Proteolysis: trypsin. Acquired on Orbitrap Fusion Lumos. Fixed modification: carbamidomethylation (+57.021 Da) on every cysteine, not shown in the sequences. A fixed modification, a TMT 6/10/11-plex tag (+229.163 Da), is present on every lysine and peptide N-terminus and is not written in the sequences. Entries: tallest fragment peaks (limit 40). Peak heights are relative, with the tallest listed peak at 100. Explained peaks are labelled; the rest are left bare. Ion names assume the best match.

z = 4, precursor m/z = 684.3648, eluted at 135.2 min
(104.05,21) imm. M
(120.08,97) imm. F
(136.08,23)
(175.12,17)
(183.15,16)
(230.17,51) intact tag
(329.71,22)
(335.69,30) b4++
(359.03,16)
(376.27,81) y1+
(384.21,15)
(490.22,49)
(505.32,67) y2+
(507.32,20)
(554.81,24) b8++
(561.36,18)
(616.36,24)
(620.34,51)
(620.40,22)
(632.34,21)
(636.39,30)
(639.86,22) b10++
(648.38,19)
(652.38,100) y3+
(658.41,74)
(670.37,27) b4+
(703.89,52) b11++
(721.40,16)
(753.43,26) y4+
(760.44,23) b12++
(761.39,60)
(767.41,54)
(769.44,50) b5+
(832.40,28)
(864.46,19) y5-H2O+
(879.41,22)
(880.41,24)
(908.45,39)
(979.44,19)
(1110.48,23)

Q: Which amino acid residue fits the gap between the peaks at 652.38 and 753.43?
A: Gap 101.05: threonine (T), residue mass 101.05.

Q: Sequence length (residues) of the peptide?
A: Peptide length = 20 residues.

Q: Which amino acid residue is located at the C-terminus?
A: K (lysine).

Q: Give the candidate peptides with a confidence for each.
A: TTTHVPLELGQIMDSETFEK - 0.99

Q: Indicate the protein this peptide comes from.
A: CAAX prenyl protease (ZMPSTE24, A0ABI8AC98), residues 47 to 66.

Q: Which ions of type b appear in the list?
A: b4, b5, b8, b10, b11 and b12.

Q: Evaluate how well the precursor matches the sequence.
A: theoretical_mz=684.3648; error=0.0 ppm.

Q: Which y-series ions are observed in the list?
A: y1, y2, y3 and y4.